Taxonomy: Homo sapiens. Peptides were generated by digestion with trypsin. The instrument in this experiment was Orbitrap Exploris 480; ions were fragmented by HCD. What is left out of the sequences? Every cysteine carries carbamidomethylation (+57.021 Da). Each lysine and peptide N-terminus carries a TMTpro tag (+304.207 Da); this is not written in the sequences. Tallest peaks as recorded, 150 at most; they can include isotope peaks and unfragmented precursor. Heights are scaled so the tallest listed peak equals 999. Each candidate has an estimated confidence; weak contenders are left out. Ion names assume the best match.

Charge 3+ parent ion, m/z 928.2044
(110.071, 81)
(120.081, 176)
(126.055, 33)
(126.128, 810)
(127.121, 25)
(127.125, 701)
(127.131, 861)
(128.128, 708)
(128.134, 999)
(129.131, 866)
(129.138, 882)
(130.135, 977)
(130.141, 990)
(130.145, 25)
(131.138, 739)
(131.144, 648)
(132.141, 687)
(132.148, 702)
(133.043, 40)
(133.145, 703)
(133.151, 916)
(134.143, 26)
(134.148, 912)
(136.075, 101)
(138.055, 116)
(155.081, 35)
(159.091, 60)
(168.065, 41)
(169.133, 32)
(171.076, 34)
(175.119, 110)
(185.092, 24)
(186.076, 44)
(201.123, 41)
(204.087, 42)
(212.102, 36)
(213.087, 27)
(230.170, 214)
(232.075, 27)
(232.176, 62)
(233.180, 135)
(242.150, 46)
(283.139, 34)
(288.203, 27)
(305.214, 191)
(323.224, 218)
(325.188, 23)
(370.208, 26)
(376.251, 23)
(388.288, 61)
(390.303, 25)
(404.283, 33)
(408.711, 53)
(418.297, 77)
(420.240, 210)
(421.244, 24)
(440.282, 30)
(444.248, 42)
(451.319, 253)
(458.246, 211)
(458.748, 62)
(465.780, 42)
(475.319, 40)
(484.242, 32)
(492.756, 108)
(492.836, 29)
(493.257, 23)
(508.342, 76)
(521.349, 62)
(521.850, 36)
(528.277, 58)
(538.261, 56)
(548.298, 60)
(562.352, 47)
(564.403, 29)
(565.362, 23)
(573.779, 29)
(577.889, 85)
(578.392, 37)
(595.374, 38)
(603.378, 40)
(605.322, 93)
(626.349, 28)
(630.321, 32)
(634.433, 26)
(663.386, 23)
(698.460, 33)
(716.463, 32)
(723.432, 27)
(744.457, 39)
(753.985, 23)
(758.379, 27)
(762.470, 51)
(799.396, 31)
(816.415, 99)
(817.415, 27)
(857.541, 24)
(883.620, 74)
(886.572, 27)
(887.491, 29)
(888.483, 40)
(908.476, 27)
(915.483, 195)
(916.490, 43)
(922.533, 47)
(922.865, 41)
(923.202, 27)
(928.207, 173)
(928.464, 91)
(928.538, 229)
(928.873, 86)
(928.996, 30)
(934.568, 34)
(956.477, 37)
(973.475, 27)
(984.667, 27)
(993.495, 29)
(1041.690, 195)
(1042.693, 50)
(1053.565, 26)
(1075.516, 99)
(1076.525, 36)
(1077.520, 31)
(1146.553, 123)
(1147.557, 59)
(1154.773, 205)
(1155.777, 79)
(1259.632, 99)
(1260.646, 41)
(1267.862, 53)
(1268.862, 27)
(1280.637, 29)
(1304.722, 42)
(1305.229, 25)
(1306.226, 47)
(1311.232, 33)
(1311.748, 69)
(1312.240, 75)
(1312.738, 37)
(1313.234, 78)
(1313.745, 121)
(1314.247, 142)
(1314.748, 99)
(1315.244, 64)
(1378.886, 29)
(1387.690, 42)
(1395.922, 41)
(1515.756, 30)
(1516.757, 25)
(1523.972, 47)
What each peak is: 451.32 y1; 883.62 y2; 984.67 y3; 492.84 y3++; 1041.69 y4; 521.35 y4++; 1154.77 y5; 577.89 y5++; 1267.86 y6; 634.43 y6++; 1395.92 y7; 698.46 y7++; 1523.97 y8; 934.57 y11++; 420.24 b1; 548.30 b2; 605.32 b3; 816.42 b5; 915.48 b6; 1075.52 b7; 1146.55 b8; 1259.63 b9; 1387.69 b10; 1515.76 b11; 1378.89 y7-NH3; 753.99 y8-NH3++; 799.40 b5-NH3; 887.49 a6; 922.53 precursor-NH3+++; 928.21 precursor+++; 283.14 internal QGP; 370.21 internal LQQ; 133.04 imm. C(cam); 305.21 tag ion; 126.13 reporter ion; 127.12 reporter ion; 127.13 reporter ion; 127.13 reporter ion; 128.13 reporter ion; 128.13 reporter ion; 129.13 reporter ion; 129.14 reporter ion; 130.14 reporter ion; 130.14 reporter ion; 130.15 reporter ion; 131.14 reporter ion; 131.14 reporter ion; 132.14 reporter ion; 132.15 reporter ion; 133.15 reporter ion; 133.15 reporter ion; 134.14 reporter ion; 134.15 reporter ion; 421.24 b1 isotope; 521.85 y4++ isotope; 578.39 y5++ isotope; 817.42 b5 isotope; 916.49 b6 isotope; 922.87 precursor-NH3+++ isotope; 923.20 precursor-NH3+++ 2nd isotope; 928.54 precursor+++ isotope; 928.87 precursor+++ 2nd isotope; 1042.69 y4 isotope; 1076.53 b7 isotope; 1077.52 b7 2nd isotope; 1147.56 b8 isotope; 1155.78 y5 isotope; 1260.65 b9 isotope; 1268.86 y6 isotope; 1516.76 b11 isotope
Match: DQGPNVCALQQILGTKK [confident]
Calculated mass: 2781.5993 Da
Explained intensity: 79%
Bond coverage: 15 of 16
Protein match: Periostin (POSTN, Q15063)
Species: Homo sapiens
Observed mass: 2781.591 Da
Order not shown by the fragments: P4-N5